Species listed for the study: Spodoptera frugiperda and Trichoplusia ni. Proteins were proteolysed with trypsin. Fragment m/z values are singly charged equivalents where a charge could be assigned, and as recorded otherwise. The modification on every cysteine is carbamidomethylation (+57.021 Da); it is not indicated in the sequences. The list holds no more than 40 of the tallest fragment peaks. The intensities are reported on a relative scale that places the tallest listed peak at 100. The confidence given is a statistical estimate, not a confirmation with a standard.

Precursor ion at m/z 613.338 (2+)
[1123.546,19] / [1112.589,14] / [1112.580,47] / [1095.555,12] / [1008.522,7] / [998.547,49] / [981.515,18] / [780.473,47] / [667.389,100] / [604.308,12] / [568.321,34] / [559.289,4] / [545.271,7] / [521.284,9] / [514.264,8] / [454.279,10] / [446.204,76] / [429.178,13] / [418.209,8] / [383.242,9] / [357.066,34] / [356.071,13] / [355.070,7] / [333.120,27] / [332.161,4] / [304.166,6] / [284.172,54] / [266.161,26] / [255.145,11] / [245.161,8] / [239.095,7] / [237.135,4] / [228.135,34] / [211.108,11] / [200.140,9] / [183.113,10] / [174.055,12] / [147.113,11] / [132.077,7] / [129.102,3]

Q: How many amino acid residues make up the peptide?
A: 10 amino acid residues.

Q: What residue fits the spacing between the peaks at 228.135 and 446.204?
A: That is a gap of 218.069, so it matches tryptophan (W) with dioxidation (residue mass 218.069).

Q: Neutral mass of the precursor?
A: 1224.661 Da, found by subtracting 1.00728 from the m/z and multiplying the difference by 2.

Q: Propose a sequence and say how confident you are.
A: INW[+31.9898]IVNAVHK, high, 90%

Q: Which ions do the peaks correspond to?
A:
129.102: y1-H2O
147.113: y1
200.140: a2
211.108: b2-NH3
228.135: b2
237.135: internal VH
266.161: y2-H2O
284.172: y2
304.166: internal W[+31.9898]I-CO
332.161: internal W[+31.9898]I
333.120: internal NW[+31.9898]
383.242: y3
418.209: a3
429.178: b3-NH3
446.204: b3
454.279: y4
545.271: internal NW[+31.9898]IV
559.289: b4
568.321: y5
667.389: y6
780.473: y7
981.515: y8-NH3
998.547: y8
1095.555: y9-NH3
1112.589: y9

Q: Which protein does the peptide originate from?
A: Ribosomal protein L15 (LOC118269625, Q8I9V9, Spodoptera frugiperda), residues 148 to 157; it is shared, with other genes numbering 1.

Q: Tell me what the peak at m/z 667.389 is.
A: You are looking at y6 at m/z 667.389, which corresponds to the last 6 residues (VNAVHK), charge 1+.

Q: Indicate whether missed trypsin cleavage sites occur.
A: No.